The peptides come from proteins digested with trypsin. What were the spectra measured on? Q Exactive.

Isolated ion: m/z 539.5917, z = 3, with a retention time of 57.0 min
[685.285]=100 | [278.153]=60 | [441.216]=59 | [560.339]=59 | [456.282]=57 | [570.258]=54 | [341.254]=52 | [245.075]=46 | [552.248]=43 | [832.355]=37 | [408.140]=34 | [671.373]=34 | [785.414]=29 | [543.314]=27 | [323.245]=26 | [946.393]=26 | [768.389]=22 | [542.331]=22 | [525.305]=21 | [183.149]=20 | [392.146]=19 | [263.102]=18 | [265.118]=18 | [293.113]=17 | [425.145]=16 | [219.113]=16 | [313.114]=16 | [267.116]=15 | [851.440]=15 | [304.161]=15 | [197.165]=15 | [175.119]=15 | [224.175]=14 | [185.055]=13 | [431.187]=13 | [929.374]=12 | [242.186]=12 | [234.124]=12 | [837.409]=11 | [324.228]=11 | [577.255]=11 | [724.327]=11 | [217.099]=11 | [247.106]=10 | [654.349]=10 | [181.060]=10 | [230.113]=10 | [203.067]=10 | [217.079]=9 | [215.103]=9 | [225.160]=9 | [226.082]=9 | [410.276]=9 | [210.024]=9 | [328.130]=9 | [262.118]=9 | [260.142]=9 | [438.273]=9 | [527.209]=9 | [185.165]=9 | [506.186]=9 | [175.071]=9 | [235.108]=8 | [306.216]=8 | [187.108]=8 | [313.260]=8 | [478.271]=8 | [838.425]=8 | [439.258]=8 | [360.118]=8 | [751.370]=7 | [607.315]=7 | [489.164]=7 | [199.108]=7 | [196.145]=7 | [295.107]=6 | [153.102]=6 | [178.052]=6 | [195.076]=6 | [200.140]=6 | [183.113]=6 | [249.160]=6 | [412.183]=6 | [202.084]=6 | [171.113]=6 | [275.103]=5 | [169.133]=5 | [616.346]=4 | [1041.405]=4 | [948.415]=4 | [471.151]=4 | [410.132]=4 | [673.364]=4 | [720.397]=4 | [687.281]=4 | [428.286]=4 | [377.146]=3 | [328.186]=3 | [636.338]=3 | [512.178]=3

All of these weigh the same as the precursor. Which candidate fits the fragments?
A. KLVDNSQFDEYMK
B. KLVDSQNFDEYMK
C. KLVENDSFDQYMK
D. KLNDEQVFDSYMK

The peptide is KLVDSQNFDEYMK (B). Ion matches (b and y): 9 for A, 12 for B, 4 for C and 3 for D.

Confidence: almost certain
Peaks accounted for:
m/z 278.153: y2 +MK
m/z 441.216: y3 +Y
m/z 570.258: y4 +E
m/z 685.285: y5 +D
m/z 832.355: y6 +F
m/z 946.393: y7 +N
m/z 242.186: b2 +KL
m/z 341.254: b3 +V
m/z 456.282: b4 +D
m/z 543.314: b5 +S
m/z 671.373: b6 +Q
m/z 785.414: b7 +N
m/z 260.142: y2-18
m/z 552.248: y4-18
m/z 929.374: y7-17
m/z 224.175: b2-18
m/z 225.160: b2-17
m/z 323.245: b3-18
m/z 324.228: b3-17
m/z 438.273: b4-18
m/z 439.258: b4-17
m/z 525.305: b5-18
m/z 654.349: b6-17
m/z 768.389: b7-17
m/z 313.260: a3
m/z 428.286: a4
m/z 175.071: DS-28 internal
m/z 185.055: DS-18 internal
m/z 187.108: VD-28 internal
m/z 203.067: DS internal
m/z 215.103: VD internal
m/z 234.124: NF-28 internal
m/z 235.108: FD-28 internal
m/z 245.075: DE internal
m/z 262.118: NF internal
m/z 263.102: FD internal
m/z 265.118: EY-28 internal
m/z 275.103: EY-18 internal
m/z 293.113: EY internal
m/z 328.186: LVD internal
m/z 377.146: NFD internal
m/z 392.146: FDE internal
m/z 408.140: DEY internal
m/z 506.186: NFDE internal